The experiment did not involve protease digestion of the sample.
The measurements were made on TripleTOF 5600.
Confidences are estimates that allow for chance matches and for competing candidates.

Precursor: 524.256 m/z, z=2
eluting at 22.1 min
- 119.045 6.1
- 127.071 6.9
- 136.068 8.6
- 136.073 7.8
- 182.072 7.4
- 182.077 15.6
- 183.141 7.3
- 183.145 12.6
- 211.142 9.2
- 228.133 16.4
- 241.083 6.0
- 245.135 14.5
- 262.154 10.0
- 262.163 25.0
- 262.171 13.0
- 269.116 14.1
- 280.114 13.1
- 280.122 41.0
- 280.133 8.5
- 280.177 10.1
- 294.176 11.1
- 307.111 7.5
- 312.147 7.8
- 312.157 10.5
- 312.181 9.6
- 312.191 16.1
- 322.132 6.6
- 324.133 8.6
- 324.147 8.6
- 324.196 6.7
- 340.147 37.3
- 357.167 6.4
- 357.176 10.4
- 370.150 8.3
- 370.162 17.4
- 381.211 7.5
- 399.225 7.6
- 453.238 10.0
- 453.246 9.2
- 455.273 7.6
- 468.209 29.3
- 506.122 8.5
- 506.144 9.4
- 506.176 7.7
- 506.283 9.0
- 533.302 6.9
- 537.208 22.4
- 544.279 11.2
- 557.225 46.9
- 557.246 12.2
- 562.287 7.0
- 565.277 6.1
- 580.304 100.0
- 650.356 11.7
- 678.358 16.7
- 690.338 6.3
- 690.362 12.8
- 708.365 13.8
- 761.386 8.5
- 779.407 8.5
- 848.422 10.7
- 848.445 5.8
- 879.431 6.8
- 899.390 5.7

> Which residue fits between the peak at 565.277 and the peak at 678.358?
Taking the difference yields 113.081, in agreement with leucine or isoleucine (L/I), residue mass 113.084.

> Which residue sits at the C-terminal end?
Tyrosine (Y).

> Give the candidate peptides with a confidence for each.
[-17.0265]-QEVQPITSY, probability 99%

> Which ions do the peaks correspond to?
ion	m/z
y1	182.077
y2	269.116
y3	370.162
y5	580.304
y6	708.365
b2	241.083
b3	340.147
b4	468.209
b5	565.277
b6	678.358
b7	779.407
y5-H2O	562.287
y6-H2O	690.338
b3-H2O	322.132
b7-H2O	761.386
b8-H2O	848.422
a3	312.157
a6	650.356
PIT internal	312.191
EVQ internal	357.176
PITS internal	399.225
Imm-Y	136.073

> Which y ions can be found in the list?
y1, y2, y3, y5 and y6.

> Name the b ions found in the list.
b2, b3, b4, b5, b6 and b7.

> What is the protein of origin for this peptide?
SH3KBP1-binding protein 1 (SHKBP1, Q8TBC3), residues 322 to 330.

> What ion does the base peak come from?
mz=580.304; ion=y5; description=the last 5 residues (PITSY), charge 1+